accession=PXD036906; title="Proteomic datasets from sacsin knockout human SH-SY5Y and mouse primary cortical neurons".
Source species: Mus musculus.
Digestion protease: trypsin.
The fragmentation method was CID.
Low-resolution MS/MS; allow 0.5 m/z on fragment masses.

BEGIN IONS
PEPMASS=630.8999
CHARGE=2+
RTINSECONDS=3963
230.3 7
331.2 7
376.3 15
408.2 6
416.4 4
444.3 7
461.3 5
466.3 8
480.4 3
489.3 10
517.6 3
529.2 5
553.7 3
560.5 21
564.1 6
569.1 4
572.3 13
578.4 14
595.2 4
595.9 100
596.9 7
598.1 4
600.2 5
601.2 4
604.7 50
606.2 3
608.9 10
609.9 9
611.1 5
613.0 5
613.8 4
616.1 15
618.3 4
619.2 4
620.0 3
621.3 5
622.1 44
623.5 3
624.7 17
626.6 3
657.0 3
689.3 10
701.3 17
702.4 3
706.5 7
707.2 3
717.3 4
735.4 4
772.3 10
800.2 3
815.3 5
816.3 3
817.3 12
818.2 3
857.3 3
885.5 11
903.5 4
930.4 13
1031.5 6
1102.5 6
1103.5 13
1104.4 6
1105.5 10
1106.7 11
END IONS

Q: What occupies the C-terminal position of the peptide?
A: Lysine, written K.

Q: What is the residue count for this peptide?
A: It has 7 residues.

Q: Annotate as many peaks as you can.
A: 376.3 y_1, 489.3 y_2, 560.5 y_3, 689.3 y_4, 817.3 y_5, 930.4 y_6, 331.2 b_1, 444.3 b_2, 572.3 b_3, 701.3 b_4, 772.3 b_5, 885.5 b_6, 622.1 parent-H2O++, 702.4 b_4 13C, 818.2 y_5 13C

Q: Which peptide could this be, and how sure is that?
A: (tmt)-TLQEALK(tmt)
P(correct): 0.99

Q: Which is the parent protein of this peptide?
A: PHD finger protein 21A (Phf21a, Q6ZPK0), residues 5 to 11; the same sequence is also encoded elsewhere (other genes: 1).

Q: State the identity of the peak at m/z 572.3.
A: m/z 572.3 is b_3: the first 3 residues (TLQ), charge 1+.

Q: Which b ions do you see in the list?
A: b1, b2, b3, b4, b5 and b6.

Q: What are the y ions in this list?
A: y1, y2, y3, y4, y5 and y6.